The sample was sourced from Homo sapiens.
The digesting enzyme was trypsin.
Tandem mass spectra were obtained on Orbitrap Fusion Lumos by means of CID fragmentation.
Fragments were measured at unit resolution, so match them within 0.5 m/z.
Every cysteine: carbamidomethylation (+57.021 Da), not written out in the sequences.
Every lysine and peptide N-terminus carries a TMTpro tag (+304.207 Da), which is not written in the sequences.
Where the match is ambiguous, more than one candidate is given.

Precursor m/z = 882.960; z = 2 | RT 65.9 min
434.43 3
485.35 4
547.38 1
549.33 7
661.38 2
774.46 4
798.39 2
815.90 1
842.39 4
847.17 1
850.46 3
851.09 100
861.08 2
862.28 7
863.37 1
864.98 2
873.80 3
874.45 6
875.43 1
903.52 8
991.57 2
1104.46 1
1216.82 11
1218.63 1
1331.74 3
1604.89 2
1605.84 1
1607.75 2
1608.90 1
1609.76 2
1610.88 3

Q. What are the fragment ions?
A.
- 549.33: y4
- 862.28: y7 +PTD
- 991.57: y8 +E
- 1331.74: y11 +LNI
- 434.43: b1 +E
- 547.38: b2 +L
- 661.38: b3 +N
- 774.46: b4 +I
- 903.52: b5 +E
- 1216.82: b8 +PTD
- 863.37: y7 13C

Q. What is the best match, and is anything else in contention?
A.
1) ELNIEPTDLM(ox)NR | 99%

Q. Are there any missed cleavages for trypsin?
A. No site was missed.

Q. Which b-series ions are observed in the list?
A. b1, b2, b3, b4, b5 and b8.

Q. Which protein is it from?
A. cGMP-specific 3',5'-cyclic phosphodiesterase (PDE5A, O76074), residues 796 to 807.